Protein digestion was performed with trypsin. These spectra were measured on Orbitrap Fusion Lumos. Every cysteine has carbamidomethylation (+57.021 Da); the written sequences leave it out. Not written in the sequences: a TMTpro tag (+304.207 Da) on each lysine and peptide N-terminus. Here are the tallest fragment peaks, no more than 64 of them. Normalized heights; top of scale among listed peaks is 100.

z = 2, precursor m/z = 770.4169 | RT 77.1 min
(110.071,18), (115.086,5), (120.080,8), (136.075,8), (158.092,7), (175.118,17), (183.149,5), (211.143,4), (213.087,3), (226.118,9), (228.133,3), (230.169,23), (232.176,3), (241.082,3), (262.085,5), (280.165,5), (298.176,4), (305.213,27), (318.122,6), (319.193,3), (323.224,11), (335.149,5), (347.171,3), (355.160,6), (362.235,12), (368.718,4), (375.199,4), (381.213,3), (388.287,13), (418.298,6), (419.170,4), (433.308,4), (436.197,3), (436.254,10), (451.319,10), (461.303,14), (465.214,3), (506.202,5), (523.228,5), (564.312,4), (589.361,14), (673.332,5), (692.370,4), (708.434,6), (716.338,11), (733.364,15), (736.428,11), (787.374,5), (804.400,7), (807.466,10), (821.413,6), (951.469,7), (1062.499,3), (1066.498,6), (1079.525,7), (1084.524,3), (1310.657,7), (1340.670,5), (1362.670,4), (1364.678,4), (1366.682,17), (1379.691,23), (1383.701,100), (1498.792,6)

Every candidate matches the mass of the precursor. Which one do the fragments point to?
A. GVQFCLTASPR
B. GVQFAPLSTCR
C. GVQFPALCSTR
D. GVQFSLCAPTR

GVQFAPLSTCR, option B.

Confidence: high, 99%
Labelled peaks: 120.080 is imm. F, 158.092 is y1-17, 175.118 is y1, 280.165 is internal-PLS-18, 298.176 is internal-PLS, 305.213 is cleaved tag, 318.122 is y2-17, 335.149 is y2, 347.171 is internal-QFA, 362.235 is b1, 375.199 is internal-VQF, 419.170 is y3-17, 433.308 is a2, 436.197 is y3, 461.303 is b2, 506.202 is y4-17, 523.228 is y4, 589.361 is b3, 708.434 is a4, 716.338 is y6-17, 733.364 is y6, 736.428 is b4, 787.374 is y7-17, 804.400 is y7, 807.466 is b5, 951.469 is y8, 1062.499 is y9-17, 1079.525 is y9